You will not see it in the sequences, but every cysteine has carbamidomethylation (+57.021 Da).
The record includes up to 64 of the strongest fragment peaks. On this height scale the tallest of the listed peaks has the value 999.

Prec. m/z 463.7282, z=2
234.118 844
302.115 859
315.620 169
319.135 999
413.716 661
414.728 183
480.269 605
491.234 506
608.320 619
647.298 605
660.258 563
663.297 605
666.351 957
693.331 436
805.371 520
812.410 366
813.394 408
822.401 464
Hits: {"NFGQWFK": "fairly high"}
Chemical formula: C46H59N11O10 | Theoretical neutral mass: 925.4446 Da | Error: -3.0 ppm | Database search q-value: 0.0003 | Source protein: Glycosyl transferase family 2 (SAMN05444388_105261, A0A1M5P8C9) | Protein positions: 277-283 | Neutral mass: 925.442 Da | Residues the ladder does not order: F2-G3, W5-K7
Annotated peaks:
234.118 844 ?
302.115 859 b3-NH3
315.620 169 ?
319.135 999 b3
413.716 661 ?
414.728 183 ?
480.269 605 y3
491.234 506 ?
608.320 619 y4
647.298 605 ?
660.258 563 ?
663.297 605 ?
666.351 957 ?
693.331 436 ?
805.371 520 ?
812.410 366 y6
813.394 408 ?
822.401 464 ?

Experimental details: This sample is of Flavobacterium johnsoniae origin. Sample details: medium: CYE medium. The protease here was trypsin. Which instrument? timsTOF Pro.